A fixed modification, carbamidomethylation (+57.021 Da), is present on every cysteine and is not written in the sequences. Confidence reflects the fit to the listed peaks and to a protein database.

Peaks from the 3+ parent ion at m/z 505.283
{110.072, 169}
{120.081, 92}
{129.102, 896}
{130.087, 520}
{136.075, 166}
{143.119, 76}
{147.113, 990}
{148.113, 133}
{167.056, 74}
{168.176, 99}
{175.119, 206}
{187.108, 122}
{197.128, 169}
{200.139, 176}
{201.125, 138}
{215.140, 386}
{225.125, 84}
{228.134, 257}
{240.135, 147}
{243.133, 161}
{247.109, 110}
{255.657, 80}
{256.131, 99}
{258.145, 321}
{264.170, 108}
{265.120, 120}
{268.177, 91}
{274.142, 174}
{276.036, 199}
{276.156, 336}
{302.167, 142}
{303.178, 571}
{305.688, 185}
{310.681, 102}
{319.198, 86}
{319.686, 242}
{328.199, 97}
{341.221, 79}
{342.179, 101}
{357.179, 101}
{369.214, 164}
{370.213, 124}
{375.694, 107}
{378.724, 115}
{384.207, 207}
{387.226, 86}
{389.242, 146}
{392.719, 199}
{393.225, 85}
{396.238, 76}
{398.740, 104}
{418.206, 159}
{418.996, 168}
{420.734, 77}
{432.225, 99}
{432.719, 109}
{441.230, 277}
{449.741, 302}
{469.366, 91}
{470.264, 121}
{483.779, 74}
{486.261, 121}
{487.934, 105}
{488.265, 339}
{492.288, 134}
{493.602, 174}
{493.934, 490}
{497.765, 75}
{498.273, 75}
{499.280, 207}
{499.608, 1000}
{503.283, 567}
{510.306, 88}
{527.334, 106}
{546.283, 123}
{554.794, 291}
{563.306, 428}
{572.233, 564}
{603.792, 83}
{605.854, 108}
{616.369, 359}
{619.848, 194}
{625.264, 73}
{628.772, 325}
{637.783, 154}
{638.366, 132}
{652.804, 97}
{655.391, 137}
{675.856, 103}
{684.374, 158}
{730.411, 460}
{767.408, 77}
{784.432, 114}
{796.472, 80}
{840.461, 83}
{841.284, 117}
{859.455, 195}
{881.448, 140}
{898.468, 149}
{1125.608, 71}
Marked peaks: precursor-17^3+ = 499.608; y1 = 147.113; y1-18 = 129.102; y4 = 503.283; y1-17 = 130.087; y6 = 730.411; b9^2+ = 563.306; int(LE-28) = 215.140; y5 = 616.369; y2 = 276.156; y2-18 = 258.145; b7^2+ = 449.741; b9-17^2+ = 554.794; b7-17^2+ = 441.230; int(NI) = 228.134; b5-17^2+ = 319.686; b6-17^2+ = 384.207; precursor-18^3+ = 499.280; b6^2+ = 392.719; y7 = 859.455; b10^2+ = 619.848; int(NI-28) = 200.139; int(LE) = 243.133; b11^2+ = 684.374; b7 = 898.468; y3 = 389.242; b7-17 = 881.448; b5 = 655.391; b5-17 = 638.366; y4-17 = 486.261; int(INIE) = 470.264; b6 = 784.432; b4^2+ = 264.170; b4 = 527.334; b11-17^2+ = 675.856; int(ENI) = 357.179; int(NIN) = 342.179; b5^2+ = 328.199; b2-17 = 268.177; b4-17 = 510.306; b5-18^2+ = 319.198; int(LE-18) = 225.125; b4-17^2+ = 255.657; int(INI) = 341.221; b6-17 = 767.408; b8-17^2+ = 497.765; b9 = 1125.608
Likeliest peptide: KRLEQENINIEK (0.99)
Modifications: none | Elemental formula: C64H112N20O22 | Theoretical neutral mass: 1512.8260 Da | Protein match: Eukaryotic translation initiation factor 3 subunit A (WBGene00278182, A0A8R1UWG4) | Protein positions: 617-628 | Organism: Pristionchus pacificus | Observed mass: 1512.827 Da

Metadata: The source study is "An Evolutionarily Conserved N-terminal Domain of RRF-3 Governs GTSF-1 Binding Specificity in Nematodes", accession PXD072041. Organisms in this study: Caenorhabditis briggsae and Pristionchus pacificus. Recorded for this sample: material: whole animals (gravid adults); genotype: wild type; treatment: IgG control (rabbit IgG); time: adult; extract: immunoprecipitation. The peptides come from proteins digested with trypsin. The instrument in this experiment was Q Exactive Plus; ions were fragmented by HCD.